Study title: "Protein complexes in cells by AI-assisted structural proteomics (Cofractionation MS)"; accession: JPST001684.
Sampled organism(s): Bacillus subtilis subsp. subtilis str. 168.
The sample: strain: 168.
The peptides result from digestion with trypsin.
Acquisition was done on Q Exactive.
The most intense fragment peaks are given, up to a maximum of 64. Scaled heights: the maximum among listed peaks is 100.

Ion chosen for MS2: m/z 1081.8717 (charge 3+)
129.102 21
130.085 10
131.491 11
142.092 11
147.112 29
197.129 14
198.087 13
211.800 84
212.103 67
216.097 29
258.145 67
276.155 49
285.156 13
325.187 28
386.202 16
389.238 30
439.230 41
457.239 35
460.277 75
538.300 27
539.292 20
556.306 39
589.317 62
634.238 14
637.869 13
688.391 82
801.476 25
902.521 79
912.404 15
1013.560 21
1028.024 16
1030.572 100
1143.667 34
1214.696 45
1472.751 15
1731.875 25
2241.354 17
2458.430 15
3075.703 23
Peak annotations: 147.112 is y_1+ | 276.155 is y_2+ | 389.238 is y_3+ | 460.277 is y_4+ | 589.317 is y_5+ | 688.391 is y_6+ | 801.476 is y_7+ | 902.521 is y_8+ | 1030.572 is y_9+ | 1143.667 is y_10+ | 1214.696 is y_11+ | 1028.024 is y_19++ | 285.156 is b_3+ | 386.202 is b_4+ | 457.239 is b_5+ | 556.306 is b_6+ | 129.102 is y_1-H2O+ | 130.085 is y_1-NH3+ | 258.145 is y_2-H2O+ | 1013.560 is y_9-NH3+ | 439.230 is b_5-H2O+ | 538.300 is b_6-H2O+ | 539.292 is b_6-NH3+ | 198.087 is int(NT-H2O) | 212.103 is int(PN) | 216.097 is int(NT) | 325.187 is int(PNL)
Peptide candidates:
#1 GLNTAVGDEGGFAPNLGSNEEALQTIVEAIEK (99%)
Modifications: none | Mass error: -0.3 ppm | Matched intensity: 81% | Bond coverage: 16 of 31 | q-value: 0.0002 | Protein: Enolase (eno, P37869) | Residues: 197-228 | Species: Bacillus subtilis | Observed mass: 3242.593 Da | Order taken from the database: G1-N3, G7-A13, P14-E21